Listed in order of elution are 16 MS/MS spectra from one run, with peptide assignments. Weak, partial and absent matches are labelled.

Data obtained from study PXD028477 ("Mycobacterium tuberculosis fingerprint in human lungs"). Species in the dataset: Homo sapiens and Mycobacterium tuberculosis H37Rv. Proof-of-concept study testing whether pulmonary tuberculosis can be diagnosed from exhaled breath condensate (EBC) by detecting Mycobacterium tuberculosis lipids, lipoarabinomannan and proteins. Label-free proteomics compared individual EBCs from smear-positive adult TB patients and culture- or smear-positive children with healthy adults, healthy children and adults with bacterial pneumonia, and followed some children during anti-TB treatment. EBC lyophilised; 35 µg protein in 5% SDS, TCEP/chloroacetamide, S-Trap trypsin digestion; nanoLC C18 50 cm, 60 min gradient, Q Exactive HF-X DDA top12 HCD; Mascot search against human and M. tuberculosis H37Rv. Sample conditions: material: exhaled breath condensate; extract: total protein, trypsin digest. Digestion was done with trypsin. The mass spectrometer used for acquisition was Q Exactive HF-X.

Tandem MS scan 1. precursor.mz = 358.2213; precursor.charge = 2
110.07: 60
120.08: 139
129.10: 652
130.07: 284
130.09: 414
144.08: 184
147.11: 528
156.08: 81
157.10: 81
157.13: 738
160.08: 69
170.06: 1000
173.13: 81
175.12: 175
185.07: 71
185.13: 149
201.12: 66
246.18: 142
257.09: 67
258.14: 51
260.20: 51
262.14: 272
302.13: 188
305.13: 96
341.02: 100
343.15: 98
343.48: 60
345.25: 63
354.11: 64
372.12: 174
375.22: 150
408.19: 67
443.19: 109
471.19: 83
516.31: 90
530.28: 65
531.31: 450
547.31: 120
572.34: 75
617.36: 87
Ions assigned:
147.11	y1
262.14	y2
375.22	y3
531.31	y5
185.13	b2
129.10	y1-H2O
130.09	y1-NH3
157.13	a2
Peptide call: AIGVIDK
Estimated confidence: toss-up
Neutral mass: 714.428 Da

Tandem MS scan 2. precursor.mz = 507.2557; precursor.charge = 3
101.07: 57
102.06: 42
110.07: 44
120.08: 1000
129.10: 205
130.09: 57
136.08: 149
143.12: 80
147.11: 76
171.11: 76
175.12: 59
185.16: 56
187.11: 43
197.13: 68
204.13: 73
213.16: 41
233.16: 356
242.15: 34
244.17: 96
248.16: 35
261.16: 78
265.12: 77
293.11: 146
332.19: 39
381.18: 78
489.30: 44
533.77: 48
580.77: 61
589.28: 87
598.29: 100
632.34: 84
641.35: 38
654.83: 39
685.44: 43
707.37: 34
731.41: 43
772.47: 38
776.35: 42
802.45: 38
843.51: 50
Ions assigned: nothing assigned
Peptide call: not identified
Neutral mass: 1518.745 Da

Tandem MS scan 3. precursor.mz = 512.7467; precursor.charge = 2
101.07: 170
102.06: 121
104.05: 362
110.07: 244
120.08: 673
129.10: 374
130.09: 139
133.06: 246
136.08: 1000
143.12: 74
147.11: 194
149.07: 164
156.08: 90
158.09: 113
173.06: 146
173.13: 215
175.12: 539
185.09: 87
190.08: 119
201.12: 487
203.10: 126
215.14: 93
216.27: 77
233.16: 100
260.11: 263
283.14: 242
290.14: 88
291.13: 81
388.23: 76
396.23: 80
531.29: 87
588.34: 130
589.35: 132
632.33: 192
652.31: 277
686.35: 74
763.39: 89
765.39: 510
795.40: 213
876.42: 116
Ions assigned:
175.12	y1
290.14	y2
283.14	y4^2+
652.31	y5
765.39	y6
260.11	b2
158.09	y1-NH3
876.42	y7-NH3
101.07	imm. Q
104.05	imm. M
120.08	imm. F
Peptide call: MQLSFQDR
Estimated confidence: very likely
Modified residues: none
Neutral mass: 1023.479 Da

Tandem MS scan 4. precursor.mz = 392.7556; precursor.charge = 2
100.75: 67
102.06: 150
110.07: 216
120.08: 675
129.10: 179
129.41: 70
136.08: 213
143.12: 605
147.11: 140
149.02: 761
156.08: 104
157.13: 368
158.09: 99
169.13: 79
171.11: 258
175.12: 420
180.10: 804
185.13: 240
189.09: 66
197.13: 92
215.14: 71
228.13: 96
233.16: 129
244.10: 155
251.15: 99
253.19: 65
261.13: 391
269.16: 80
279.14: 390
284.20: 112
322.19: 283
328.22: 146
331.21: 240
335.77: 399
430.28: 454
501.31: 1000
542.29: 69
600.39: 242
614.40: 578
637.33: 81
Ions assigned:
175.12	y1
331.21	y3
430.28	y4
501.31	y5
614.40	y6
171.11	b2
284.20	b3
158.09	y1-NH3
143.12	a2
228.13	int AVG
Peptide call: GLIAVGVR
Estimated confidence: very likely
Modified residues: none
Neutral mass: 783.497 Da

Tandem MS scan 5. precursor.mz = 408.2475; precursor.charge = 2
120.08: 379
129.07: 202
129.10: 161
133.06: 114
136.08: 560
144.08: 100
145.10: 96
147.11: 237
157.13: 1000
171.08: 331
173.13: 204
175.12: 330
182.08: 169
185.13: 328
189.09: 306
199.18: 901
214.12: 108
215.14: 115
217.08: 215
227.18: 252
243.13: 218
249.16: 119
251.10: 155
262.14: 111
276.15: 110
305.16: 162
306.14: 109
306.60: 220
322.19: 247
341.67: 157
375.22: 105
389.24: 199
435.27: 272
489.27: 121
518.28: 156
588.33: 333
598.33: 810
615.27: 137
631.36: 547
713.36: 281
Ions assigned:
147.11	y1
276.15	y2
389.24	y3
518.28	y4
631.36	y5
185.13	b2
129.10	y1-H2O
157.13	a2
Peptide call: ALLELEK
Estimated confidence: likely
Neutral mass: 814.480 Da

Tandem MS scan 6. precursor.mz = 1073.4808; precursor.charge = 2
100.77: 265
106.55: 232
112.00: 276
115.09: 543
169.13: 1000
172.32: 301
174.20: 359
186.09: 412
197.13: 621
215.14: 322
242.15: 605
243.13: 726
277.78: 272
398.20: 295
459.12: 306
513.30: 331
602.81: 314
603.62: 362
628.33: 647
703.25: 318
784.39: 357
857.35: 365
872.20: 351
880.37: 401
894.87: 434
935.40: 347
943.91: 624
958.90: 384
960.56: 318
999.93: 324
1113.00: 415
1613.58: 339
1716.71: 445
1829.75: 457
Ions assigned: nothing assigned
Peptide call: none found
Neutral mass: 2144.947 Da

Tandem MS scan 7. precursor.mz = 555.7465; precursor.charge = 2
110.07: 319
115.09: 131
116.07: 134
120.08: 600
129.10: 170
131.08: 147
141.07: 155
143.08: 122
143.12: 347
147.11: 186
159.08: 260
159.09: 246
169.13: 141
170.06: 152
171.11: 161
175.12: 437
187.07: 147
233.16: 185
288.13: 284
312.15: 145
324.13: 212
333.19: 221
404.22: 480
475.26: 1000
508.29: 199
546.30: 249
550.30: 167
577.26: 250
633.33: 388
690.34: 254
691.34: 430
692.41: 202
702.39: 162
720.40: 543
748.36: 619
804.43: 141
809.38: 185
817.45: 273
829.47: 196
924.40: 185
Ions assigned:
175.12	y1
508.29	y4
809.38	y7
924.40	y8
159.09	imm. W
Peptide call: WDDADYGLR
Estimated confidence: very likely
Modified residues: none
Neutral mass: 1109.478 Da
Apparently also in the isolation window: GILLHADPVDSAAATGR (3+), giving b2 171.11, y3 333.19, y4 404.22, y5 475.26, y6 546.30, y7 633.33, b7 720.40, y8 748.36, b8 817.45

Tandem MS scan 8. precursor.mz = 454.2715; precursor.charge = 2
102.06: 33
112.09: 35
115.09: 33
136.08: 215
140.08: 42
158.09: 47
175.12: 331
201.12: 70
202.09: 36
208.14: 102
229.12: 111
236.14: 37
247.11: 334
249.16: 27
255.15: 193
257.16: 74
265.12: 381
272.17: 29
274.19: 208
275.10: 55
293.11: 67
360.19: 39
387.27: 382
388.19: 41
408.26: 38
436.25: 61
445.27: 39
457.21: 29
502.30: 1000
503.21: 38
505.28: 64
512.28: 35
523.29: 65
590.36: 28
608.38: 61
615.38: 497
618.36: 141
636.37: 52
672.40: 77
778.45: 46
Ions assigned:
175.12	y1
272.17	y2
201.12	b2
523.29	b5
636.37	b6
158.09	y1-NH3
255.15	y2-NH3
505.28	b5-H2O
618.36	b6-H2O
608.38	a6
445.27	p-H2O^2+
112.09	imm. R-NH3
Peptide call: SLQPPLPR
Estimated confidence: toss-up
Neutral mass: 906.528 Da
Apparently also in the isolation window: EYIDIVR (2+), giving y2 274.19, b2 293.11, y3 387.27, y4 502.30, y5 615.38, y6 778.45

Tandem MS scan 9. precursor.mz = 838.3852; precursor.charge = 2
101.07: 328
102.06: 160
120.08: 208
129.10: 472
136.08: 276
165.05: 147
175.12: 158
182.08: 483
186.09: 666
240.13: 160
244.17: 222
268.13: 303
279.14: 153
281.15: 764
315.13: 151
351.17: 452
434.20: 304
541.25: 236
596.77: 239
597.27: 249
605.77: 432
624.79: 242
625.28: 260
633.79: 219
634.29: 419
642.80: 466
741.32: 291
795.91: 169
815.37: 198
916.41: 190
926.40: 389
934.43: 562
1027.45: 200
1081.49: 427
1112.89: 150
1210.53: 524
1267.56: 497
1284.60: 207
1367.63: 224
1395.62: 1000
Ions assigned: nothing assigned
Peptide call: no reliable match
Neutral mass: 1674.756 Da

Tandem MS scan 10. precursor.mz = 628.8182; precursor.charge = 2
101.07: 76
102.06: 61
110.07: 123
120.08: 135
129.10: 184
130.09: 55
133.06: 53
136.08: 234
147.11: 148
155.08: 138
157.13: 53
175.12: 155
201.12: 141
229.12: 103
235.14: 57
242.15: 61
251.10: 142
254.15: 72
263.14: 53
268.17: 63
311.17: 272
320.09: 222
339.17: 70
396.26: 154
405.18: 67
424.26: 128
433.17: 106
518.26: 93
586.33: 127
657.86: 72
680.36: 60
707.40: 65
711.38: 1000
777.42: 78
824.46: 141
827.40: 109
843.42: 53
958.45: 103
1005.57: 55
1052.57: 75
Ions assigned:
175.12	y1
711.38	y7
824.46	y8
1052.57	y10
320.09	b3
433.17	b4
405.18	a4
268.17	int LPG
102.06	imm. E
Peptide call: GM(ox)DLLPGPEVGR
Estimated confidence: very likely
Modified residues: oxidation on M2
Neutral mass: 1255.622 Da

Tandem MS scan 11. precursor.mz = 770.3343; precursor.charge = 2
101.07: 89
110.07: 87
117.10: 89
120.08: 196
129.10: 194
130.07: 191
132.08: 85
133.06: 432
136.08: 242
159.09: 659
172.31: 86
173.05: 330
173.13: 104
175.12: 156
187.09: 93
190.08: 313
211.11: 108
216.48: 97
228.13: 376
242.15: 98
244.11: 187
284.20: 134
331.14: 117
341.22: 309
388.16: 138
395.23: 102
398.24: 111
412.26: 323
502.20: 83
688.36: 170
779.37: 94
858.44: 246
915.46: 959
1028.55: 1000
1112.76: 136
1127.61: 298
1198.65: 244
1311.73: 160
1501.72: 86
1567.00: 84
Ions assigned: nothing assigned
Peptide call: unidentified
Neutral mass: 1538.654 Da

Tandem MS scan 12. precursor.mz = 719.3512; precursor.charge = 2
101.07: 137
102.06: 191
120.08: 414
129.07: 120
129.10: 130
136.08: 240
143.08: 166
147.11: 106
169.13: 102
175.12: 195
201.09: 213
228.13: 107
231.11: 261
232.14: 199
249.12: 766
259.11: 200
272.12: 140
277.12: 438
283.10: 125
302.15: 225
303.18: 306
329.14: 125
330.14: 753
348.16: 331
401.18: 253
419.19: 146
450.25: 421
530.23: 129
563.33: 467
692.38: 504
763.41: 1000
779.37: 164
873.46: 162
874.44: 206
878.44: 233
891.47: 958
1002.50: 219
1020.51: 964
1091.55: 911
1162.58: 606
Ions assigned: nothing assigned
Peptide call: none found
Neutral mass: 1436.688 Da

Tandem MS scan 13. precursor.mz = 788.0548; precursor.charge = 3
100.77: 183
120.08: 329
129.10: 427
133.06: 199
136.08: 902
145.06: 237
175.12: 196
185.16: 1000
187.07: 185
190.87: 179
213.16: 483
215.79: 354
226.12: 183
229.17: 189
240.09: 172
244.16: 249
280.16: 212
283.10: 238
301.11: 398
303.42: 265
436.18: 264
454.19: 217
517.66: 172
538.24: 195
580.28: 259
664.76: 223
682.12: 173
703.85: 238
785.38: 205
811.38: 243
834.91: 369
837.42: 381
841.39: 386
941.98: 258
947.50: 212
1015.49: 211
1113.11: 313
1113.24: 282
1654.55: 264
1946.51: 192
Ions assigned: nothing assigned
Peptide call: no confident match
Neutral mass: 2361.143 Da

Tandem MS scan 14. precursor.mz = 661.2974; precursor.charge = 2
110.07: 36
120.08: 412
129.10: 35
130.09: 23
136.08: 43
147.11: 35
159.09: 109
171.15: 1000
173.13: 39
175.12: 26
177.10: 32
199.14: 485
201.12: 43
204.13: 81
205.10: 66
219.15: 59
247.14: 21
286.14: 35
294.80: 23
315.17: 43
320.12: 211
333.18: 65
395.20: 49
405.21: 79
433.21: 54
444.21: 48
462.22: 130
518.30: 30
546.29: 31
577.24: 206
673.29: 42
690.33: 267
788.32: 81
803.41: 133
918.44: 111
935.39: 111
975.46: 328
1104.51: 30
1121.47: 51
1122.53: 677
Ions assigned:
175.12	y1
395.20	y3
673.29	y5
788.32	y6
935.39	y7
1121.47	y8
201.12	b2
173.13	a2
120.08	imm. F
136.08	imm. Y
159.09	imm. W
Peptide call: VTWFDYDGYR
Estimated confidence: very likely
Modified residues: none
Neutral mass: 1320.580 Da
Apparently also in the isolation window: VVFGDILDEEGK (2+), giving y1 147.11, b2 199.14, y2 204.13, y3 333.18, y4 462.22, y5 577.24, y6 690.33, y7 803.41, y8 918.44, y9 975.46, y10 1122.53

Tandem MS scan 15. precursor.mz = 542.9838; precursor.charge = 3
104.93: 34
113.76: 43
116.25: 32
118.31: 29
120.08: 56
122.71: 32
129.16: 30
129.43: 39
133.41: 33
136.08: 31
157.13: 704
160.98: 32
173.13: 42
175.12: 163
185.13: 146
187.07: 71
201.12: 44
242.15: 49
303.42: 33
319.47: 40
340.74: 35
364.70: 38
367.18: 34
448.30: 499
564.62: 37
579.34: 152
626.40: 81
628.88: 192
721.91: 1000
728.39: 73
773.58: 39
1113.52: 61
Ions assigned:
175.12	y1
626.40	y6
448.30	y8^2+
579.34	y10^2+
628.88	y11^2+
721.91	y13^2+
185.13	b2
242.15	b3
157.13	a2
187.07	int GE
120.08	imm. F
Peptide call: AIGEVFDLRPGAIIR
Estimated confidence: very likely
Modified residues: none
Neutral mass: 1625.930 Da

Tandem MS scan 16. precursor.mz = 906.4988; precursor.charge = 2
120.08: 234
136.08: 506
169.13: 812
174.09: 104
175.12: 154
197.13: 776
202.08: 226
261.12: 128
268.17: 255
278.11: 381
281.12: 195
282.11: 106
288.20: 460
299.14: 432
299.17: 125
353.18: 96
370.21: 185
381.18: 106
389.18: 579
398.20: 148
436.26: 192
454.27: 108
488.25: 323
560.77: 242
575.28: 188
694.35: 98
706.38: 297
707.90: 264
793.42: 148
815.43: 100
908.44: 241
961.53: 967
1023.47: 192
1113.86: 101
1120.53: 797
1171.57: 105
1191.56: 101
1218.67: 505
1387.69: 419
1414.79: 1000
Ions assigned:
961.53	y8
1218.67	y11
1414.79	y13
707.90	y13^2+
202.08	b2
299.14	b3
398.20	b4
281.12	b3-H2O
282.11	b3-NH3
381.18	b4-NH3
174.09	a2
370.21	a4
454.27	int PVGTV
136.08	imm. Y
Peptide call: NSPVPVGTVPIYQALEK
Estimated confidence: very likely
Modified residues: none
Neutral mass: 1810.983 Da